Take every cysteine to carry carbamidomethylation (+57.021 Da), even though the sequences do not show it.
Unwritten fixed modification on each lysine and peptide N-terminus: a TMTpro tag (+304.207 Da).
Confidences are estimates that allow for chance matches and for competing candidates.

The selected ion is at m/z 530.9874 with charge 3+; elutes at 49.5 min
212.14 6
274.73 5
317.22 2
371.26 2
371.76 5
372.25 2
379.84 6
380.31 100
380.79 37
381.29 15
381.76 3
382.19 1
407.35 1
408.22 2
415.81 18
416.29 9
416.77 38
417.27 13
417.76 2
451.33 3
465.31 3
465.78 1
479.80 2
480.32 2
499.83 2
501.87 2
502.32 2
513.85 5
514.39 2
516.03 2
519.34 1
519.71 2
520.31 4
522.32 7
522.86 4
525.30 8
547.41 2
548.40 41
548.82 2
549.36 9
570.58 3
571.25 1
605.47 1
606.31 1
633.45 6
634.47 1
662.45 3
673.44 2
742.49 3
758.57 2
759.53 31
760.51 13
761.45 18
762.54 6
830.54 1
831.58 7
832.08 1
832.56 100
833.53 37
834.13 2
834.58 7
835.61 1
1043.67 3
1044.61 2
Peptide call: SQIQAPNPK
Confidence: 99%
Next best: none
PTMs: only the fixed ones
Formula: C58[13C]14H121N15[15N]4O20
Monoisotopic mass: 1589.9386 Da
Error: +1.1 ppm
Bonds covered: 7 of 8
Residues the ladder does not order: S1-Q2
Fragment assignments: 274.73 = y2^2 | 380.31 = y4^2 | 415.81 = y5^2 | 416.77 = b5^2 | 451.33 = y1 | 465.31 = b6^2 | 479.80 = y6^2 | 520.31 = b2 | 522.32 = b7^2 | 548.40 = y2 | 633.45 = b3 | 634.47 = b3 M+1 | 662.45 = y3 | 742.49 = y4-17 | 759.53 = y4 | 760.51 = y4 M+1 | 761.45 = b4 | 762.54 = b4 M+1 | 830.54 = y5 | 832.56 = b5 | 833.53 = b5 M+1 | 1043.67 = b7 | 1044.61 = b7 M+1

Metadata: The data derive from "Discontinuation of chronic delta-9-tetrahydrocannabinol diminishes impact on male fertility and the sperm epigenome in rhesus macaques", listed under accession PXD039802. The biological material was derived from Macaca mulatta. Experimental condition: run type: fraction series; material: seminal fluid; mixed conditions: pre-THC, moderate THC, heavy THC and post-discontinuation samples plus pooled reference. The digest was prepared with trypsin. Spectra from Orbitrap Fusion. Fragment m/z values are accurate only to about 0.5.